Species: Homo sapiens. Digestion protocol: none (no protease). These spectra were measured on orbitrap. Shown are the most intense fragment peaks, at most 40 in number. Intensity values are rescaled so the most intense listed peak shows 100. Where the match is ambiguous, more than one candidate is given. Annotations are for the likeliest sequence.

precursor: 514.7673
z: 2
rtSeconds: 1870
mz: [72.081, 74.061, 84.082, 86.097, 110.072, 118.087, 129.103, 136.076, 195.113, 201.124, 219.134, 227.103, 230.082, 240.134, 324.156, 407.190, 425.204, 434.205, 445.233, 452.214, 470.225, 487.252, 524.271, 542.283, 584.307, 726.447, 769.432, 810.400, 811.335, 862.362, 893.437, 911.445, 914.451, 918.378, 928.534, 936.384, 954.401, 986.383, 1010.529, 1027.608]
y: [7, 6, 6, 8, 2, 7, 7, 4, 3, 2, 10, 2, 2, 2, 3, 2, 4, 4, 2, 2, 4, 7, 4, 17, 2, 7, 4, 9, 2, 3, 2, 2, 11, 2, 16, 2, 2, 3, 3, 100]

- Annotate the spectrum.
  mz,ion
72.081,V immonium
74.061,T immonium
84.082,K-NH3 immonium
118.087,y1
201.124,y2-H2O
219.134,y2
240.134,b2-H2O
324.156,int(PPE)
425.204,int(PPET)
445.233,y4
452.214,int(QPPE)
470.225,b4-NH3
487.252,b4
524.271,y5-H2O
542.283,y5
584.307,b5
810.400,b7
893.437,b8-H2O
911.445,b8

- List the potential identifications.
  KETQPPETV [very high]

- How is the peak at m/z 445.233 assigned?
  The m/z 445.233 peak is y4, meaning the last 4 residues (PETV), charge 1+.